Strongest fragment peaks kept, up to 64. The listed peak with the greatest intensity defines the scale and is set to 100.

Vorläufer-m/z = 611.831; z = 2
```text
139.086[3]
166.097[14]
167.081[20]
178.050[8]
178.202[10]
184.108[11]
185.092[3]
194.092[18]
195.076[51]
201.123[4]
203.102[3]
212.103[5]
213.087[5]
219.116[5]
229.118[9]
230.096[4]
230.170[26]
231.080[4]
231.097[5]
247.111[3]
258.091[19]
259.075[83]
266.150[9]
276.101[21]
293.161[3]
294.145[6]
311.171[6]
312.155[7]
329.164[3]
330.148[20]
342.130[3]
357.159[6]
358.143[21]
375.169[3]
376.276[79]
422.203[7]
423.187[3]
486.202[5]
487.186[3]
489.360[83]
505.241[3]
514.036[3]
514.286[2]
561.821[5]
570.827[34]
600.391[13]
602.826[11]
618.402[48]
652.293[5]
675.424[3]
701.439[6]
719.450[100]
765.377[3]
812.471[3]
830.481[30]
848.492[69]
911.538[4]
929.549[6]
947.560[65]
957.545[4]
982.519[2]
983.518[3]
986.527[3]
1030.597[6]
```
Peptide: QM[Oxidation]VETELK[TMT6plex], high
Modifications: oxidation on M2 and a TMT 6/10/11-plex tag on K8 | Monoisotopic mass: 1221.6478 Da | Intensity explained: 72% | Backbone bonds with an ion: 6 of 7 | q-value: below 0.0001 | Protein: 14-3-3 protein epsilon (Ywhae, P62259) | Location: 87-94 | Protein's organism: Mus musculus
Labelled peaks: 719.450 y(4), 489.360 y(2), 259.075 b(2)-NH3, 376.276 y(1), 848.492 y(5), 947.560 y(6), 618.402 y(3), 830.481 y(5)-H2O, 230.170 intact tag, 358.143 b(3)-NH3, 276.101 b(2), 258.091 b(2)-H2O, 600.391 y(3)-H2O, 602.826 parent-H2O(2+), 229.118 int(VE), 929.549 y(6)-H2O, 701.439 y(4)-H2O, 357.159 b(3)-H2O, 311.171 b(3)-CH4SO, 1030.597 y(7)-CH4SO, 212.103 b(2)-CH4SO, 486.202 b(4)-H2O, 219.116 int(M[Oxidation]V-CO), 213.087 int(ET-H2O), 231.097 int(ET), 201.123 int(VE-CO), 203.102 int(ET-CO), 487.186 b(4)-NH3, 247.111 int(M[Oxidation]V), 375.169 b(3)

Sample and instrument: The sample was taken from Mus musculus. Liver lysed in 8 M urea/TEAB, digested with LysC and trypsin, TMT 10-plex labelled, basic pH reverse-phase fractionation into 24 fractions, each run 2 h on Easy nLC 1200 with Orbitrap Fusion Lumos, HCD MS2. Recorded for this sample: run type: fraction series; material: liver; genotype: Hlcs floxed; time: 24 h fasted; tmt mix: eGFP-injected control and iCre-injected Hlcs liver knockout; fraction: 13. The protease used was trypsin. Instrument: Orbitrap Fusion Lumos, HCD.